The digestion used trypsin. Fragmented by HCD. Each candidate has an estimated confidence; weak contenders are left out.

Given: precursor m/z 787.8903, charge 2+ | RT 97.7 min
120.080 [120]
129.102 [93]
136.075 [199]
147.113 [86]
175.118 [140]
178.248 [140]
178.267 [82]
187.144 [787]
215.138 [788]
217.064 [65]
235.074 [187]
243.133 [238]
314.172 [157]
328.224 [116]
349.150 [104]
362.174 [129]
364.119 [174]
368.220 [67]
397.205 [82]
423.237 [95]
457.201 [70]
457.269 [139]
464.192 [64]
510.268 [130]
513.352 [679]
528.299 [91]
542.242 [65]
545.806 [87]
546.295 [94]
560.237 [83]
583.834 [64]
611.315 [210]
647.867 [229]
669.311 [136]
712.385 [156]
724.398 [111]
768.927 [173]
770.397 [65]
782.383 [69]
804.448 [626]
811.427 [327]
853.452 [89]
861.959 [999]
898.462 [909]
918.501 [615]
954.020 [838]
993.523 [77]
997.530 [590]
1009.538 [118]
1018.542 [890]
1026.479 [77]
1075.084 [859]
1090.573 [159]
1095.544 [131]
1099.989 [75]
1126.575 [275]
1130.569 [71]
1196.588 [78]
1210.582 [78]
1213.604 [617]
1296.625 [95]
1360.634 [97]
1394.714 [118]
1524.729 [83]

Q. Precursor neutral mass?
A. 1573.766 Da, which is the difference m/z − 1.00728 multiplied by 2.

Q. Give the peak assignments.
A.
175.118: y1
423.237: y3
510.268: y4
611.315: y5
724.398: y6
811.427: y7
898.462: y8
997.530: y9
1126.575: y10
1213.604: y11
1360.634: y12
215.138: b2
362.174: b3
1196.588: y11-NH3
560.237: b5-H2O
187.144: a2
364.119: int(M[Oxidation]SE)
120.080: imm(F)

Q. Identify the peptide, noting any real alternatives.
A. TLM[Oxidation]SEVSSLTSFTR 99%